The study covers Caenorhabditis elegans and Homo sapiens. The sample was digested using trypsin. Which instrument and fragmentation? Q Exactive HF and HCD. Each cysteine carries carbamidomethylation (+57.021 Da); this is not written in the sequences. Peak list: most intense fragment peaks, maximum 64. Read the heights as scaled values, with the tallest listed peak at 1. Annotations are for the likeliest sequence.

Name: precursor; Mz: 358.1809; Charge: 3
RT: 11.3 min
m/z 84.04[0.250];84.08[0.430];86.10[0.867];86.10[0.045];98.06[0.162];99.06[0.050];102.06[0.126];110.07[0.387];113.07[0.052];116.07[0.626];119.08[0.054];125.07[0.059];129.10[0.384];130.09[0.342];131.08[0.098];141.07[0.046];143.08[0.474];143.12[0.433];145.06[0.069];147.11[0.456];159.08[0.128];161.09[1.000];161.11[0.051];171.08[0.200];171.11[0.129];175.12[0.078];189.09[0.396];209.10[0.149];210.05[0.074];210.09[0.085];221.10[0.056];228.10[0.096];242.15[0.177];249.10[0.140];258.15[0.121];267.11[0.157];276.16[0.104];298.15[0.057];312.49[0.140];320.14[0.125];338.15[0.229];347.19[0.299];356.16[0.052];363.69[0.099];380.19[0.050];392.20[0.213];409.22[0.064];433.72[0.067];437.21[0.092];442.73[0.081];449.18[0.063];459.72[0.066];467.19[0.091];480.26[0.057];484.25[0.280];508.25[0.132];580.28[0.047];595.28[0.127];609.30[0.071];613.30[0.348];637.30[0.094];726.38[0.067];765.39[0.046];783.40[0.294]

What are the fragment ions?
E-H2O immonium = 84.04, K-NH3 immonium = 84.08, L/I immonium = 86.10, E immonium = 102.06, H immonium = 110.07, y1-H2O = 129.10, y1-NH3 = 130.09, int(TG-CO) = 131.08, int(TG-H2O) = 141.07, int(GI-CO) = 143.12, y1 = 147.11, int(TG) = 159.08, a2 = 161.09, b2-H2O = 171.08, int(GI) = 171.11, b2 = 189.09, int(HA) = 209.10, int(EH-H2O) = 249.10, y2-H2O = 258.15, int(EH) = 267.11, y2 = 276.16, y5-H2O^2+ = 298.15, int(EHA-H2O) = 320.14, int(EHA) = 338.15, y3 = 347.19, y6^2+ = 363.69, int(IEH) = 380.19, y7^2+ = 392.20, y8-H2O^2+ = 433.72, int(GIEH) = 437.21, y8^2+ = 442.73, int(EHAE) = 467.19, y4 = 484.25, y5-H2O = 595.28, y5 = 613.30, y6 = 726.38, y7-H2O = 765.39, y7 = 783.40

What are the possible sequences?
TSTGIEHAEK (confident, 99%)